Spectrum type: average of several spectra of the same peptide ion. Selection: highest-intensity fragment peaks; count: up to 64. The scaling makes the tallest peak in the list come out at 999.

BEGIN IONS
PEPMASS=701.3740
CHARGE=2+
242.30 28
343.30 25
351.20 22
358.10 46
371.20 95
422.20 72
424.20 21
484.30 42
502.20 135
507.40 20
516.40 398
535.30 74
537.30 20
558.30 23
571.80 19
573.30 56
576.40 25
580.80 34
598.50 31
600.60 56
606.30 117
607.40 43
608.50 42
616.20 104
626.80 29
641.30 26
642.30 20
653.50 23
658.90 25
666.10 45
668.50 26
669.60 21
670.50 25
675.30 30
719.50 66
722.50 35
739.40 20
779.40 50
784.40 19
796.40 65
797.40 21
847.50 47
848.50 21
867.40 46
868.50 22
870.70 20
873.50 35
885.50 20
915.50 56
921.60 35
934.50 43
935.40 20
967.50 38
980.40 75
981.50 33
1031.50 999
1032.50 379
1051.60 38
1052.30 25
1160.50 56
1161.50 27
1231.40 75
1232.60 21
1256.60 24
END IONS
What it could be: {"AVAEPSGALALAGM[+15.9949]K": "firm, 99%"}
Calculated mass: 1400.7334 Da | Matched intensity: 67% | Backbone bonds with an ion: 10 of 14 | Protein match: L-threonine dehydratase biosynthetic IlvA (ilvA, P04968) | Position in protein: 283-297 | Species: Escherichia coli | Stretches of unproven order: A1-V2, G7-A8, G13-K15
Annotation:
y11	1031.50
y11²⁺	516.40
y11 isotope	1032.50
y6	606.30
y13²⁺	616.20
b4	371.20
y5	535.30
y4	422.20
y7	719.50
b9	796.40
y12	1160.50
y9	847.50
b10	867.40
y6 isotope	607.40
y10	934.50
b12	1051.60
y12²⁺	580.80
y12 isotope	1161.50
y3	351.20
b10 isotope	868.50
b9 isotope	797.40
y9²⁺	424.20
y9 isotope	848.50
b6-H2O	537.30
y10 isotope	935.40

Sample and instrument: Biological source: Escherichia coli. Fragmented using CID. MS2 resolution: low (0.5 m/z tolerance).